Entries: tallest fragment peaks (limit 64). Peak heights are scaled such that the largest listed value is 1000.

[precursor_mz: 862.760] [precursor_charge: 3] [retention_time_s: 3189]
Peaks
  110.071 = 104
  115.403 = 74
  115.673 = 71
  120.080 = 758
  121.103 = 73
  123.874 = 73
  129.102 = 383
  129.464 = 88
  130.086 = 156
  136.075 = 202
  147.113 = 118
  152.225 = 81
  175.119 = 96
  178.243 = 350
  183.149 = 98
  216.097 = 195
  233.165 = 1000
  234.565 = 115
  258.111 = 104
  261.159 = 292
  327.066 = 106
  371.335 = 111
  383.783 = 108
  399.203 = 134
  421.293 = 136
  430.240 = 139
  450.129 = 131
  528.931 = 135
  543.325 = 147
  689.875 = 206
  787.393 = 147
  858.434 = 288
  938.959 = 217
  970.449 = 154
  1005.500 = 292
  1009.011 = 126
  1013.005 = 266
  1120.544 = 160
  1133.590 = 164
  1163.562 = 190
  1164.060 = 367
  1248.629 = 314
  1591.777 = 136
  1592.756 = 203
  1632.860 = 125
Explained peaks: 120.080 = Imm-F | 175.119 = y1 | 216.097 = internal SQ | 233.165 = a2 | 261.159 = b2 | 430.240 = y4 | 543.325 = y5 | 787.393 = y7 | 858.434 = y8 | 938.959 = y17(2+) | 1005.500 = y9 | 1133.590 = y10 | 1163.562 = y21(2+) | 1164.060 = y21(2+) isotope | 1248.629 = y11
Ranked matches:
1. FISSQFATLDDIDKFADEISPAR (prob. 0.99)
Molecular formula: C116H176N28O39; Matched intensity: 52%; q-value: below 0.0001; Measured neutral mass: 2585.258 Da

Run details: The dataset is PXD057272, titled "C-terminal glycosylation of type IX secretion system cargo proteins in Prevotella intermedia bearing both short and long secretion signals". Source organism: Prevotella intermedia ATCC 25611 = DSM 20706. Enzyme: trypsin. Instrument of acquisition: Orbitrap Fusion Lumos.